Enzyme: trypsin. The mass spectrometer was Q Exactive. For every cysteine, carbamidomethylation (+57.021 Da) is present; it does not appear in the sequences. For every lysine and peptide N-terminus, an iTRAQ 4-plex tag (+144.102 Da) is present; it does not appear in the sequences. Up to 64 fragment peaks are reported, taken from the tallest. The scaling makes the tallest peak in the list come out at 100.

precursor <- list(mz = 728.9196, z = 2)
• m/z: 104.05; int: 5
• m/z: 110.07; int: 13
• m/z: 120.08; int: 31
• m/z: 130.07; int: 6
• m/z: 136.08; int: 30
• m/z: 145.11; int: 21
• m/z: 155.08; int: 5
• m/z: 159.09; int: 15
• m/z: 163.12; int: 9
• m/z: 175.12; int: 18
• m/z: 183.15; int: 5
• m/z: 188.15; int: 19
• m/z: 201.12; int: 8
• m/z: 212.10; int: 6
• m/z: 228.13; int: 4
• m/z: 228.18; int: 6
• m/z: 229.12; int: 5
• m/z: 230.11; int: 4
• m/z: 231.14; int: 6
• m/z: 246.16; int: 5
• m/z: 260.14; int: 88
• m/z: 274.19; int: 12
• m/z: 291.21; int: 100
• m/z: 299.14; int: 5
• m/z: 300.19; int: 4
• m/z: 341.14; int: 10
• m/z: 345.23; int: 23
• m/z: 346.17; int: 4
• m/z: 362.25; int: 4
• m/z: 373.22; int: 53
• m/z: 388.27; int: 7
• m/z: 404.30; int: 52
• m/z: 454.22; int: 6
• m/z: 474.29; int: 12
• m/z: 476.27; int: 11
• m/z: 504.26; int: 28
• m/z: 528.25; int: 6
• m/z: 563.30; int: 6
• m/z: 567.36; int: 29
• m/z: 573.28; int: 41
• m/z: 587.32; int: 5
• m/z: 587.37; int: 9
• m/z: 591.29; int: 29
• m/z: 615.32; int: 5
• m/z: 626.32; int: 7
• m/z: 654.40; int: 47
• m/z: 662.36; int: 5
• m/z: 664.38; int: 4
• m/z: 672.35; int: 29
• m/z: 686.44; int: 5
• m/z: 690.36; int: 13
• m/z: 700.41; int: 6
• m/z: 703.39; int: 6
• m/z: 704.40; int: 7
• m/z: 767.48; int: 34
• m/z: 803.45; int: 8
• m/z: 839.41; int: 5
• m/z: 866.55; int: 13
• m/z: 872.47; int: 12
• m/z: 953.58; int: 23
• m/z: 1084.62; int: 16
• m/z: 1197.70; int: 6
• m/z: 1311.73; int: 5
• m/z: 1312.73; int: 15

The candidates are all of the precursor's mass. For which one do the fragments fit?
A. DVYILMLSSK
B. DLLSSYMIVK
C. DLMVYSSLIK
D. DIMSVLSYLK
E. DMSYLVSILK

DIMSVLSYLK, choice D. b and y ions matched: 3 for A, 5 for B, 8 for C, 15 for D and 4 for E.

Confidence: very strong, 99%
Interpreted peaks:
- 291.21: y(1)
- 404.30: y(2)
- 567.36: y(3)
- 654.40: y(4)
- 767.48: y(5)
- 866.55: y(6)
- 953.58: y(7)
- 1084.62: y(8)
- 1197.70: y(9)
- 260.14: b(1)
- 373.22: b(2)
- 504.26: b(3)
- 591.29: b(4)
- 690.36: b(5)
- 803.45: b(6)
- 274.19: y(1)-17
- 573.28: b(4)-18
- 672.35: b(5)-18
- 872.47: b(7)-18
- 345.23: a(2)
- 476.27: a(3)
- 563.30: a(4)
- 662.36: a(5)
- 201.12: int LS
- 300.19: int SVL
- 104.05: imm(M)
- 136.08: imm(Y)
- 145.11: whole tag